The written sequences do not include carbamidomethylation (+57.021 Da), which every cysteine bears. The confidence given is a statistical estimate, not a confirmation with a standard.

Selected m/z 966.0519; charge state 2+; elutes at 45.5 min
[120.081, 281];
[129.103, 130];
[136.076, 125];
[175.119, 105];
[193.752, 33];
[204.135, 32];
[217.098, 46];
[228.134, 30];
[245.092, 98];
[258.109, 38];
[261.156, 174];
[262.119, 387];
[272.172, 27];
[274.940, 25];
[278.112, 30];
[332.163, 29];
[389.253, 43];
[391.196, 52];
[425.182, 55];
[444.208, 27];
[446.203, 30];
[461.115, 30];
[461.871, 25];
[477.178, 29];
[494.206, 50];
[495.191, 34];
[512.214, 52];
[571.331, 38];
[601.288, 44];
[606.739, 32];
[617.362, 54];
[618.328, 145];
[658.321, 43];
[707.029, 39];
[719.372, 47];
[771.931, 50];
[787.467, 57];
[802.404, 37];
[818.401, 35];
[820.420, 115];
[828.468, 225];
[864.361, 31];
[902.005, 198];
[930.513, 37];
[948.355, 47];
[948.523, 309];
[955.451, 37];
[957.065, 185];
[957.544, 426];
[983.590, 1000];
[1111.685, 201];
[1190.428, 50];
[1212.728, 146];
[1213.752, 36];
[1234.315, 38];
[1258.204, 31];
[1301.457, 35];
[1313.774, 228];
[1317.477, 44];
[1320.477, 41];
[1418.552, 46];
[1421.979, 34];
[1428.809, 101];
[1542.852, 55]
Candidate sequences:
#1 KFLNDTTKPVGLLLSER [99%]
Modifications: none; Molecular formula: C87H147N23O26; Matched intensity: 63%; Bonds covered: 12 of 16; Protein match: BRCA2 and CDKN1A-interacting protein (BCCIP, Q9P287); Location: 167-183; Residues the ladder does not order: P9-V10, G11-L12, S15-E16
Peak identities: y9 983.590 | precursor-NH3(2+) 957.544 | b8 948.523 | imm. F 120.081 | y12 1313.774 | y15(2+) 828.468 | y10 1111.685 | y16(2+) 902.005 | y11 1212.728 | b5 618.328 | b7 820.420 | y1 175.119 | y13 1428.809 | y7 787.467 | y14 1542.852 | y5 617.362 | y3 391.196 | y14(2+) 771.931 | b6 719.372 | b3 389.253 | b8-H2O 930.513 | b7-H2O 802.404 | int(LN) 228.134 | int(LNDT) 444.208

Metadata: Organism(s): Homo sapiens. The peptide ions were fragmented by HCD.